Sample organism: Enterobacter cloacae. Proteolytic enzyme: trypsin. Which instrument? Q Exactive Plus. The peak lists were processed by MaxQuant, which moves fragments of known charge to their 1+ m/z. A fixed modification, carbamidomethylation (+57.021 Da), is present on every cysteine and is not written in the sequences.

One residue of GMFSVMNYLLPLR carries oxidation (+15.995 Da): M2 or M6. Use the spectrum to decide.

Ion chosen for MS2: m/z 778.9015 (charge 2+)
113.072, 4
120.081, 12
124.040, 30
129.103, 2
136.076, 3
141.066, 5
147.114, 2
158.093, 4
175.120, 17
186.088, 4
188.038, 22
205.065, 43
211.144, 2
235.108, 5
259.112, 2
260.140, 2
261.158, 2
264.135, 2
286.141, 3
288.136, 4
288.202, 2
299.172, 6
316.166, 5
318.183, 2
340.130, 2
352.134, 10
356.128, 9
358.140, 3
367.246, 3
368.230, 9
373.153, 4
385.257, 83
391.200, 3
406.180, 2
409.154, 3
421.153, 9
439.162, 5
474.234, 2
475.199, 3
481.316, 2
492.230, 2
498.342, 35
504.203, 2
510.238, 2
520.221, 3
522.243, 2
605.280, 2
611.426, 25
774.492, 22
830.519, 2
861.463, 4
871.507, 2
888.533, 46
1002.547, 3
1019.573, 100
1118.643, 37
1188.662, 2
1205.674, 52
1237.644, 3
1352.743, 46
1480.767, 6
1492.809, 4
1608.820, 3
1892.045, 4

Ion(s) y8 at 1019.573, y10 at 1205.674 and y11 at 1352.743: match for M2, no match for M6. The modified site is M2, giving GM[+15.9949]FSVMNYLLPLR.

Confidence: 99%
Peaks accounted for: [(120.08, "imm(F)"), (136.08, "imm(Y)"), (141.07, "b2-CH4SO"), (158.09, "y1-NH3"), (175.12, "y1"), (205.07, "b2"), (211.14, "int. LP"), (235.11, "int. FS"), (288.14, "b3-CH4SO"), (288.20, "y2"), (352.13, "b3"), (367.25, "y3-H2O"), (368.23, "y3-NH3"), (385.26, "y3"), (391.20, "int. NYL"), (409.15, "int. MNY"), (421.15, "b4-H2O"), (439.16, "b4"), (474.23, "b5-CH4SO"), (481.32, "y4-NH3"), (498.34, "y4"), (520.22, "b5-H2O"), (522.24, "int. MNYL"), (605.28, "b6-CH4SO"), (611.43, "y5"), (774.49, "y6"), (871.51, "y7-NH3"), (888.53, "y7"), (1002.55, "y8-NH3"), (1019.57, "y8"), (1118.64, "y9"), (1205.67, "y10"), (1352.74, "y11")]